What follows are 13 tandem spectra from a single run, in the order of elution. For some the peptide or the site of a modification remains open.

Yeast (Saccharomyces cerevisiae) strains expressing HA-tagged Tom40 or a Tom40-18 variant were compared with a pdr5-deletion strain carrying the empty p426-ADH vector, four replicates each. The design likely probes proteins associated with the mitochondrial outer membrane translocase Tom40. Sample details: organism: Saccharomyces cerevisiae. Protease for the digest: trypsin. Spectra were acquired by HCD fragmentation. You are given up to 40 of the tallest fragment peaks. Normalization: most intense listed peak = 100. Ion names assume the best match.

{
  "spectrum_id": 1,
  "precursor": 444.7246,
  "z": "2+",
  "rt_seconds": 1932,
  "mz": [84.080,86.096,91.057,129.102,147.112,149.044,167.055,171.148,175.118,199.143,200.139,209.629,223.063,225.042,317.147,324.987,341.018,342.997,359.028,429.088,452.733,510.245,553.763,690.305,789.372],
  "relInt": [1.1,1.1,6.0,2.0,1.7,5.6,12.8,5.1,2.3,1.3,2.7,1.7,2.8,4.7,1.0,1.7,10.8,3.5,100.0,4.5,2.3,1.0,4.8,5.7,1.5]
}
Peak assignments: 147.112 [y1 +K], 317.147 [y6²⁺], 690.305 [y7 +G], 789.372 [y8 +V], 199.143 [b2 +VV], 129.102 [y1-H2O], 171.148 [a2], 84.080 [imm(K-NH3)]
Assignment: VVGNDAGEK (good, 90%)
Chemical formula: C36H61N11O15
Precursor mass error: -0.2 ppm

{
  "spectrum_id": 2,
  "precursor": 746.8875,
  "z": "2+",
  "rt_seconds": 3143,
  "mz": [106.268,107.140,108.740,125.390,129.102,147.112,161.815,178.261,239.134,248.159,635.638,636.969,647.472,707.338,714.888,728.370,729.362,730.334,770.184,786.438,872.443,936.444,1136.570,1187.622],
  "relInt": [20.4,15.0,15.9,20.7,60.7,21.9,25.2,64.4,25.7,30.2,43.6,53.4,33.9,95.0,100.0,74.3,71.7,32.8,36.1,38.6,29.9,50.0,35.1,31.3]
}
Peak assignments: 147.112 [y1 +K], 248.159 [y2 +T], 707.338 [y6], 936.444 [y8 +TQ], 1136.570 [y10 +SL], 786.438 [b7], 129.102 [y1-H2O], 872.443 [y8-CH4SO], 714.888 [precursor-CH4SO²⁺]
Assignment: KLDSLTQPSQM[Oxidation]TK (good, 90%)
Chemical formula: C62H109N17O23S
Precursor mass error: +0.1 ppm

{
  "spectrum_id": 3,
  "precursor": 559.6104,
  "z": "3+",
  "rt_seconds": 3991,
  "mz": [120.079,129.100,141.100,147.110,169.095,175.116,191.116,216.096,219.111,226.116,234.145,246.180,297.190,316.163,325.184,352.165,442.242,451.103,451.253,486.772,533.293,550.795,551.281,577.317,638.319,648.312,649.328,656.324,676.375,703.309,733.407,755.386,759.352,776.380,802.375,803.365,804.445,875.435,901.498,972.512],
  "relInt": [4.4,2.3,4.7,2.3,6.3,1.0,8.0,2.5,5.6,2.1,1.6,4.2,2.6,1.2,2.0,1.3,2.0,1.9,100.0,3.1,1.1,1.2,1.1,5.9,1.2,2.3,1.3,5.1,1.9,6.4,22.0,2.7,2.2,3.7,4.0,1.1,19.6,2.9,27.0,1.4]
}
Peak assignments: 147.110 [y1 +K], 234.145 [y2 +S], 533.293 [y5 +DAL], 648.312 [y6 +D], 776.380 [y7 +Q], 875.435 [y8 +V], 703.309 [b6], 802.375 [b7 +V], 759.352 [y7-NH3]
Assignment: KMEAQDVVQDDALSK (good, 90%)
Chemical formula: C69H117N19O27S
Precursor mass error: +0.4 ppm

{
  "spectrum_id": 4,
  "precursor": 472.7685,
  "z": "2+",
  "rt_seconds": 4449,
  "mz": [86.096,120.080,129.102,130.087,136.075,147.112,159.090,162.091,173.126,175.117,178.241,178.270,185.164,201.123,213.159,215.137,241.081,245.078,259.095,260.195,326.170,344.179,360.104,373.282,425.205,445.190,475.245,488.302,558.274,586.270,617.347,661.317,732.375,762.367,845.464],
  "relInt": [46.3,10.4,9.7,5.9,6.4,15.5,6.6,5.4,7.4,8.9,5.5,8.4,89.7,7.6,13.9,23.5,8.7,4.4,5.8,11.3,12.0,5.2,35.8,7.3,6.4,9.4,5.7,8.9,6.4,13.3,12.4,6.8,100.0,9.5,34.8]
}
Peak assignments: 147.112 [y1 +K], 260.195 [y2 +I], 373.282 [y3 +L], 488.302 [y4 +D], 617.347 [y5 +E], 732.375 [y6 +D], 845.464 [y7 +I], 213.159 [b2 +VI], 129.102 [y1-H2O], 130.087 [y1-NH3], 185.164 [a2], 245.078 [internal DE], 360.104 [internal DED], 86.096 [imm(L/I)]
Assignment: VIDEDLIK (firm, 99%)
Chemical formula: C42H73N9O15
Precursor mass error: -0.2 ppm

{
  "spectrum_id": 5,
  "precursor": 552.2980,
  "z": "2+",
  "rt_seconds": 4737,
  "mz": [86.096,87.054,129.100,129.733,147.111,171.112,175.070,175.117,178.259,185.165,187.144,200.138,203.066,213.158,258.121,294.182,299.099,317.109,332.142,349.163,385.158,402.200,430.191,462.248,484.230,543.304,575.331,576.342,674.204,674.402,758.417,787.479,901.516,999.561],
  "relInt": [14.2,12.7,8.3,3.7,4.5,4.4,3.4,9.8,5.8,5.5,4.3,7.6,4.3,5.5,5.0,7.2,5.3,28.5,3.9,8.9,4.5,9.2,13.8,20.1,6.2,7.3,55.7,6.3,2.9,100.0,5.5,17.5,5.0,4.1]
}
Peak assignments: 175.117 [y1 +R], 349.163 [y2 +C[+71.0371]], 462.248 [y3 +L], 575.331 [y4 +I], 674.402 [y5 +V], 787.479 [y6 +I], 901.516 [y7 +N], 203.066 [b2 +DS], 317.109 [b3 +N], 430.191 [b4 +I], 332.142 [y2-NH3], 299.099 [b3-H2O], 175.070 [a2], 185.165 [internal IV-CO], 213.158 [internal IV], 86.096 [imm(L/I)], 87.054 [imm(N)]
Assignment: DSNIVILC[+71.0371]R (good, 90%)

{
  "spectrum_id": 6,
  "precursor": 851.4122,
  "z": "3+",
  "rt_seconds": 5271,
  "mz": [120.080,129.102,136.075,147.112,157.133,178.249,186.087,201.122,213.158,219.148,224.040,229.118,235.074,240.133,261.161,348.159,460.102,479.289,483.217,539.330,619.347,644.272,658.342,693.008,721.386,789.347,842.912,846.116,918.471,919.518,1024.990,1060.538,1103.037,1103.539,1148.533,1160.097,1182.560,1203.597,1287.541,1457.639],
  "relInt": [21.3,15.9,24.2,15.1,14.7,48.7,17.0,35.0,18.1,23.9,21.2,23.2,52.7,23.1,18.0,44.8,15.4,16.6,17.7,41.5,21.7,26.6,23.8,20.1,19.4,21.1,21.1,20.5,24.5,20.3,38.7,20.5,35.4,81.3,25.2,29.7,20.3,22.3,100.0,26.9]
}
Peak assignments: 147.112 [y1 +K], 1287.541 [y13], 644.272 [y13²⁺], 1457.639 [y15 +GL], 1024.990 [y20²⁺], 1103.037 [y22²⁺ +GV], 235.074 [b2 +M[+15.9949]S], 348.159 [b3 +I], 129.102 [y1-H2O], 789.347 [y16-NH3²⁺], 186.087 [internal GGA], 1103.539 [y22²⁺ isotope]
Assignment: M[+15.9949]SIGVLIDLHGLPGGANC[+71.0371]DSHSGSK (good, 90%)

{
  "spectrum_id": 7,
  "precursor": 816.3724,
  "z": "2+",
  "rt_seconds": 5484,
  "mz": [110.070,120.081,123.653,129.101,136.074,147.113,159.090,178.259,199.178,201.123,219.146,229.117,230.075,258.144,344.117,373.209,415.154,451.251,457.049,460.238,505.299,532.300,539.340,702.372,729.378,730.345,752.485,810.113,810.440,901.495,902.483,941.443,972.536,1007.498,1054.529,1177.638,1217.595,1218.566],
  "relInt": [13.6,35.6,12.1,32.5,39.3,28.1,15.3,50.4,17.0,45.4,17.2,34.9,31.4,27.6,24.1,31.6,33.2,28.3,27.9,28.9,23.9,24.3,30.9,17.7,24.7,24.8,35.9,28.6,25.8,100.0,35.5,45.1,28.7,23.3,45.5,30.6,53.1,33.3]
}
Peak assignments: 147.113 [y1 +K], 505.299 [y5], 941.443 [y8 +C[+71.0371]DF], 1054.529 [y9 +L], 1217.595 [y10 +Y], 230.075 [b2 +ND], 344.117 [b3 +N], 415.154 [b4 +A], 129.101 [y1-H2O], 258.144 [internal GLS], 120.081 [imm(F)], 136.074 [imm(Y)]
Assignment: NDNAYLC[+71.0371]DFGLSTK (good, 90%)

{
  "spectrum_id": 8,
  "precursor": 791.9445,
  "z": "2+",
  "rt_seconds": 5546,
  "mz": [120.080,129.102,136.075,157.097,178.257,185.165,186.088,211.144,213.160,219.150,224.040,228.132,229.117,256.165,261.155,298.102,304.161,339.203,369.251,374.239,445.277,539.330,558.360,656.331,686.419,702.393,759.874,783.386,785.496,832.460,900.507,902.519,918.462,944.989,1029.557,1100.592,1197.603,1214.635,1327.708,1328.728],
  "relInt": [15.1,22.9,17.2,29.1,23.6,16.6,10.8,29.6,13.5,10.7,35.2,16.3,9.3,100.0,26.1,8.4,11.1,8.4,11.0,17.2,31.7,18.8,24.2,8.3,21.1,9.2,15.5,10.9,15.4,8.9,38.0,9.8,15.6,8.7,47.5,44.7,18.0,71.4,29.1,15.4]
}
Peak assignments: 261.155 [y2 +NK], 374.239 [y3 +L], 445.277 [y4 +A], 558.360 [y5 +L], 686.419 [y6 +Q], 900.507 [y8 +DV], 1029.557 [y9 +E], 1100.592 [y10 +A], 1214.635 [y11 +N], 1327.708 [y12 +I], 157.097 [b2 +GV], 256.165 [b3 +V], 369.251 [b4 +I], 1197.603 [y11-NH3], 129.102 [a2], 185.165 [internal VI-CO], 186.088 [internal NA], 213.160 [internal VI], 228.132 [internal IN]
Assignment: GVVINAEDVQLALNK (firm, 99%)
Chemical formula: C69H119N19O23
Precursor mass error: +1.2 ppm

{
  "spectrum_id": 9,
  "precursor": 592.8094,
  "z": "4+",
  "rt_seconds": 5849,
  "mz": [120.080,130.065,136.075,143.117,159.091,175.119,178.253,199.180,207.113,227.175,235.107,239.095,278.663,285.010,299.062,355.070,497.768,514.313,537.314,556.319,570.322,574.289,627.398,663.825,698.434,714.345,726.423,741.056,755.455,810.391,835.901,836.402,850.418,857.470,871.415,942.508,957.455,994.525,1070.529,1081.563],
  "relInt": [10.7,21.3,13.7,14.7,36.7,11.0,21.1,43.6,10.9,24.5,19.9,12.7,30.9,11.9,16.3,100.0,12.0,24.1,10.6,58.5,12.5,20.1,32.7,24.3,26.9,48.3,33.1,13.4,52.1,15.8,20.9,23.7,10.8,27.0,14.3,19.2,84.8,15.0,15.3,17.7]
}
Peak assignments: 175.119 [y1 +R], 556.319 [y5], 278.663 [y5²⁺], 726.423 [y7 +GL], 857.470 [y8 +M], 994.525 [y9 +H], 497.768 [y9²⁺], 1081.563 [y10 +S], 663.825 [y12²⁺ +NM], 714.345 [y13²⁺ +T], 835.901 [y15²⁺ +GW], 871.415 [y16²⁺ +A], 514.313 [b4], 627.398 [b5 +L], 698.434 [b6 +A], 755.455 [b7 +G], 850.418 [b15²⁺], 120.080 [imm(F)], 159.091 [imm(W)], 836.402 [y15²⁺ isotope]
Assignment: IRPFLAGWTNMSHMGLPQGVR (firm, 99%)
Chemical formula: C106H166N32O26S2
Precursor mass error: -0.3 ppm

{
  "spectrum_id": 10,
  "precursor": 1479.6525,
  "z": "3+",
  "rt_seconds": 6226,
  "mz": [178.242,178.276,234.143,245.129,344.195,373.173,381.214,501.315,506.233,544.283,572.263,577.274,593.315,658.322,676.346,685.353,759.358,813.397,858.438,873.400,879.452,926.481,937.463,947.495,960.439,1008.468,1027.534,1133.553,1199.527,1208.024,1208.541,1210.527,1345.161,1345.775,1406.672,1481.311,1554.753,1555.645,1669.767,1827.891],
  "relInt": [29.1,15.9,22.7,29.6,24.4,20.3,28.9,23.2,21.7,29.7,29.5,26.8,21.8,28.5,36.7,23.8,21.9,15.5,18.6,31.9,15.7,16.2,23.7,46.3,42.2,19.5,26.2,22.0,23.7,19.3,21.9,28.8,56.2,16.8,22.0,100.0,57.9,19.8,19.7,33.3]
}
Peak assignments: 234.143 [y2 +SK], 381.214 [y3 +F], 544.283 [y4 +Y], 658.322 [y5 +N], 759.358 [y6 +T], 873.400 [y7 +N], 960.439 [y8 +S], 1210.527 [y10 +SY], 373.173 [b4], 572.263 [b6 +QA], 685.353 [b7 +I], 813.397 [b8 +Q], 926.481 [b9 +L], 1027.534 [b10 +T]
Assignment: GSDLQAIQLTPISGDYSTYVMADNNNNDNDSYSNTNYFSK (good, 90%)
Chemical formula: C188H278N50O73S
Precursor mass error: +1.3 ppm

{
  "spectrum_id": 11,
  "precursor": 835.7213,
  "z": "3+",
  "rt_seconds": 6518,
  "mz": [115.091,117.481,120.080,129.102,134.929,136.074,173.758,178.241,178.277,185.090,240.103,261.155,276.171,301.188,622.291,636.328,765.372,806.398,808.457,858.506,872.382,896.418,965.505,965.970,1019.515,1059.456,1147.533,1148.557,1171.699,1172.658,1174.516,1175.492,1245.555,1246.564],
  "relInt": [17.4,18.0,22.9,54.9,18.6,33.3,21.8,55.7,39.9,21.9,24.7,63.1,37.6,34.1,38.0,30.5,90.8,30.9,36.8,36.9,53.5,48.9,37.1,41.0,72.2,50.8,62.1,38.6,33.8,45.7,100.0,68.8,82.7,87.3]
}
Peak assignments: 261.155 [y2 +NK], 636.328 [y5 +EFV], 765.372 [y6 +E], 896.418 [y7 +M], 1174.516 [y9 +DY], 1245.555 [y10 +A], 276.171 [b2 +FK], 1147.533 [b10], 129.102 [y1-H2O], 622.291 [b11-NH3²⁺], 120.080 [imm(F)], 136.074 [imm(Y)], 1246.564 [y10 isotope]
Assignment: FKSPDESVEQLADYMEEFVNK (good, 90%)
Chemical formula: C111H165N25O39S
Precursor mass error: +0.1 ppm

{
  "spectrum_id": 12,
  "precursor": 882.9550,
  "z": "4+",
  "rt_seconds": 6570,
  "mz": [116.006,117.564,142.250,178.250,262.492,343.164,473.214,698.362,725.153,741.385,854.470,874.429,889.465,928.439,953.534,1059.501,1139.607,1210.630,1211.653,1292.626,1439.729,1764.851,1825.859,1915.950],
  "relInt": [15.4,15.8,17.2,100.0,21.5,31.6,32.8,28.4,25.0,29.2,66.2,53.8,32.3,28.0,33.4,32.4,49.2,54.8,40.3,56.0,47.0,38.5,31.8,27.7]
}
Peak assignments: 1292.626 [y11], 1764.851 [y15], 741.385 [b6], 854.470 [b7 +L], 953.534 [b8 +V], 1139.607 [b10 +AD], 1210.630 [b11 +A], 874.429 [y15-NH3²⁺], 473.214 [internal PFNN]
Assignment: IRDIENLVADAVEVNIPFNNPITGFC[+71.0371]AFTHK (tentative, 60%)

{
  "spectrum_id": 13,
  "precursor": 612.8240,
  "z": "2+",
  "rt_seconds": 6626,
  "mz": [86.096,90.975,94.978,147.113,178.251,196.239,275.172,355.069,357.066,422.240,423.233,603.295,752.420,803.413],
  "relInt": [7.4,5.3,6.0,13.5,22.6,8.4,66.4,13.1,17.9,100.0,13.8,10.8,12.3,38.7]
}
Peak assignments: 147.113 [y1 +K], 275.172 [y2 +Q], 422.240 [y3 +F], 803.413 [b7]
Assignment: NKDVM[Oxidation]KAFQK (good, 90%)
Chemical formula: C53H89N15O16S
Precursor mass error: +0.2 ppm